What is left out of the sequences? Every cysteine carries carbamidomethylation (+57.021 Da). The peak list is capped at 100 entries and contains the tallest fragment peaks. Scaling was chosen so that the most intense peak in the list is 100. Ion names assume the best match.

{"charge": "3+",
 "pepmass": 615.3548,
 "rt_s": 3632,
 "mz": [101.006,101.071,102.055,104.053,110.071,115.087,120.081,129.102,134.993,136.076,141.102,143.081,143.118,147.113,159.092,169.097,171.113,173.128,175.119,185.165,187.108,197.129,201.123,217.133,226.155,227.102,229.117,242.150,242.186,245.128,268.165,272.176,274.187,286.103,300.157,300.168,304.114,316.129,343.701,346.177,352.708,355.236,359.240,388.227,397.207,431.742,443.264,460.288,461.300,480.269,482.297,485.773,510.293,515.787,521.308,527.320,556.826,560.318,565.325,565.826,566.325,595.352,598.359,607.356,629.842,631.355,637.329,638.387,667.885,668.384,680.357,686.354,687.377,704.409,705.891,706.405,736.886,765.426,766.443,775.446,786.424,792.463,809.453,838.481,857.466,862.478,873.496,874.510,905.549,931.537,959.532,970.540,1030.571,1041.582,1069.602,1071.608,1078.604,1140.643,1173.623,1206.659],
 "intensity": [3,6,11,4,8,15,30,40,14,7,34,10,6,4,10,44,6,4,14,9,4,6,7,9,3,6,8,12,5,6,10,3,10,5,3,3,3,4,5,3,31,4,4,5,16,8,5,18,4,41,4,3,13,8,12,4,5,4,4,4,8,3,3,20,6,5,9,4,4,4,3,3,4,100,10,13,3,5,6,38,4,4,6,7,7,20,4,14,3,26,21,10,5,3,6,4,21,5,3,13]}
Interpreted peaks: 175.119 is y1 +R, 359.240 is y3 +IA, 460.288 is y4 +T, 607.356 is y5 +F, 704.409 is y6 +P, 352.708 is y6^2, 775.446 is y7 +A, 388.227 is y7^2, 874.510 is y8 +V, 931.537 is y9 +G, 1078.604 is y10 +F, 1206.659 is y11 +Q, 667.885 is y12^2 +K, 838.481 is y15^2 +VEL, 169.097 is b2 +PA, 268.165 is b3 +V, 397.207 is b4 +E, 510.293 is b5 +L, 638.387 is b6 +K, 766.443 is b7 +Q, 970.540 is b9 +FG, 485.773 is b9^2, 1069.602 is b10 +V, 1140.643 is b11 +A, 443.264 is y4-NH3, 687.377 is y6-NH3, 343.701 is y6-H2O^2, 141.102 is a2, 482.297 is a5, 143.118 is internal AV-CO, 171.113 is internal AV, 201.123 is internal VE-CO, 217.133 is internal PF-CO, 229.117 is internal VE, 242.186 is internal LK, 245.128 is internal PF, 300.157 is internal AVE, 346.177 is internal PFT, 101.071 is Q immonium, 102.055 is E immonium, 120.081 is F immonium, 668.384 is y12^2 iso1
Sequence: PAVELKQFGVAPFTIAR - 99%
PTMs: none
Precursor mass error: +3.8 ppm
Backbone bonds with an ion: 14 of 16
From protein: Collagen alpha-3(VI) chain (COL6A3, P12111)
Residues: 1355-1371
Order taken from the database: P1-A2, I15-A16

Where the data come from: Species of origin: Homo sapiens. The sample: run type: fraction series; material: ureter tissue; clinical group: healthy; extract: whole tissue protein extract, OFFGel isoelectric focusing prefractionation, tryptic digest; method: Q Exactive, 120 min reversed-phase gradient, DDA; fraction: OFFGel fraction 5. The spectra were recorded with HCD fragmentation.